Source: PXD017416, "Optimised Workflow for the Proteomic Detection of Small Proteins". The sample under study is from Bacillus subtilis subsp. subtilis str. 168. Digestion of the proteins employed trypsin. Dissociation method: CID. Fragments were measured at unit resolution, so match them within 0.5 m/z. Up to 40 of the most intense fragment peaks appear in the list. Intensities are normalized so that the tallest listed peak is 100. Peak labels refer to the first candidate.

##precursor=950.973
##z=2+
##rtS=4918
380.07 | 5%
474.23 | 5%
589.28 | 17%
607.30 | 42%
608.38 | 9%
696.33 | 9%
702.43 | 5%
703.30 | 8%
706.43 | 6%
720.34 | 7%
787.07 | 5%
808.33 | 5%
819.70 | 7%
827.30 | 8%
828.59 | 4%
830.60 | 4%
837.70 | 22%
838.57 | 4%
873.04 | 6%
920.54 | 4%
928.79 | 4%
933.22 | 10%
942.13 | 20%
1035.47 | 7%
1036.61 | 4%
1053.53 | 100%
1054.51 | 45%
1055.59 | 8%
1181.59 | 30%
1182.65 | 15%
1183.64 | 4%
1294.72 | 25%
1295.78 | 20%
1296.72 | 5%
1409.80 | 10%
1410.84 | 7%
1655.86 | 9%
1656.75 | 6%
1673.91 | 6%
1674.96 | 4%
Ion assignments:
* 1053.53 = y9
* 1054.51 = y9 iso1
* 607.30 = b5
* 1181.59 = y10
* 1294.72 = y11
* 837.70 = y14^2
* 942.13 = precursor-H2O^2
* 1295.78 = y11 iso1
* 589.28 = b5-H2O
* 1182.65 = y10 iso1
* 1409.80 = y12
* 608.38 = b5 iso1
* 1655.86 = b14 or y14-H2O
* 696.33 = y6
* 827.30 = y7
* 720.34 = b6
* 1410.84 = y12 iso1
* 1035.47 = y9-H2O
* 1673.91 = y14
* 873.04 = y15^2
* 702.43 = b6-H2O
* 787.07 = y13^2
* 474.23 = b4-H2O
* 1036.61 = y9-H2O iso1
* 830.60 = b7-H2O
* 1674.96 = y14 iso1
Proposed peptide: (cam)-VATYDLKPEMSAYEVK
Assignment confidence: fairly confident, 85%
PTMs: carbamidomethylation on the N-terminus | Share of listed intensity explained: 84% | Bonds covered: 9 of 15 | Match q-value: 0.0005 | Observed mass: 1899.931 Da | Stretches of unproven order: P8-E9, S11-K16